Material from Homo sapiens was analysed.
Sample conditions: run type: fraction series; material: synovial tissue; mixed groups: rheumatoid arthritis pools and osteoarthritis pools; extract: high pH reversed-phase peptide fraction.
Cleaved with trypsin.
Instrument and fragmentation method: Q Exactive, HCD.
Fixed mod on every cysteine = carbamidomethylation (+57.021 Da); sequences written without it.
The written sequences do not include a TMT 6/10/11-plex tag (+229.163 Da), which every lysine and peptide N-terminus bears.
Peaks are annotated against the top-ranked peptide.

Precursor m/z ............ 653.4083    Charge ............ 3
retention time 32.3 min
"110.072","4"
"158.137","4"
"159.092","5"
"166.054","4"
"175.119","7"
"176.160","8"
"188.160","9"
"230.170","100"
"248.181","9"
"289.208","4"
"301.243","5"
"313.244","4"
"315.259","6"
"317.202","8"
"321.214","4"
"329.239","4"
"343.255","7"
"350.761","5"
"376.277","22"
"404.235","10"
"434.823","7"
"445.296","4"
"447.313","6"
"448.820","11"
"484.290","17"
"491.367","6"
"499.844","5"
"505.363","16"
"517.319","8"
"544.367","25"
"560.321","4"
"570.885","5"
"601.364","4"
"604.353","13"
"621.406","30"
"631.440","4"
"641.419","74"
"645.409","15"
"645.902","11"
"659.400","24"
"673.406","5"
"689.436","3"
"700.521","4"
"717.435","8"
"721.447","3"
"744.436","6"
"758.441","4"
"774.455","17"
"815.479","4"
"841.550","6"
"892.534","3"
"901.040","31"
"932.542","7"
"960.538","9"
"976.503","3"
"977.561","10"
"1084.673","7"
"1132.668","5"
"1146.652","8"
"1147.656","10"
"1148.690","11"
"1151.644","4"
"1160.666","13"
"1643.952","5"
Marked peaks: 376.277 y1, 447.313 y2, 544.367 y3, 641.419 y4, 321.214 y4²⁺, 499.844 y5²⁺, 721.447 y9²⁺, 317.202 b1, 404.235 b2, 517.319 b3, 604.353 b4, 717.435 b5, 774.455 b6, 960.538 b7, 659.400 b8²⁺, 289.208 a1, 689.436 a5, 932.542 a7, 601.364 int(GWK), 159.092 Imm-W, 230.170 intact tag
Best candidate: SSISLGWKPPAK, confident, 99%
PTMs: only the fixed ones
Monoisotopic mass: 1957.1969 Da
Precursor mass error: +3.1 ppm
Share of listed intensity explained: 51%
Cleavages seen: 11 of 11
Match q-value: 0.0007
From protein: Titin (TTN, Q8WZ42)
Location: 16646-16657
Precursor neutral mass: 1957.203 Da